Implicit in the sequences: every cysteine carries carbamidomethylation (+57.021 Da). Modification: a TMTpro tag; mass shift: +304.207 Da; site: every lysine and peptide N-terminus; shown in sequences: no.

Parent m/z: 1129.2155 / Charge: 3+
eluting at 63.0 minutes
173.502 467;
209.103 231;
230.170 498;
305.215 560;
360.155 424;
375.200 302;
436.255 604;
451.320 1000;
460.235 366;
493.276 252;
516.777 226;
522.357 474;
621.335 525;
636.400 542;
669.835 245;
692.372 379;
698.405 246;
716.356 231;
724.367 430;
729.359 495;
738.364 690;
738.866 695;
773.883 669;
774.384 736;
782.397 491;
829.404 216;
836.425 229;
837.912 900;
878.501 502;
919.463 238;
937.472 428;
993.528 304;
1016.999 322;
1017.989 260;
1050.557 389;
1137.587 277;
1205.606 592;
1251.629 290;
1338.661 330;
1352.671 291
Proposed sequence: MGQAGSTISNSHAQPFDFPDDNQNAK
Confidence: 0.99
Elemental formula: C132[13C]14H223N37[15N]4O49S | Mass error: -1.3 ppm | Backbone bonds with an ion: 20 of 25 | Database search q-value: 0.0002 | Source protein: Gap junction alpha-1 protein (Gja1, P08050) | Location: 320-345 | Species: Rattus norvegicus
Explained peaks:
y1: 451.320
y2: 522.357
y3: 636.400
y5: 878.501
y6: 993.528
y8: 1205.606
y9: 1352.671
b1: 436.255
b2: 493.276
b3: 621.335
b4: 692.372
b6: 836.425
b7: 937.472
b8: 1050.557
b9: 1137.587
b10: 1251.629
b11: 1338.661
b12++: 738.364
b13++: 773.883
b14++: 837.912
b7-H2O: 919.463
b12-H2O++: 729.359
b14-NH3++: 829.404
internal-HA: 209.103
internal-PFD: 360.155
intact tag: 305.215
b12++ M+1: 738.866
b13++ M+1: 774.384

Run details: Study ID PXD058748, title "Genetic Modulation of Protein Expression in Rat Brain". organism=Rattus norvegicus. Digestion protease: trypsin. Acquired on Orbitrap Fusion with HCD.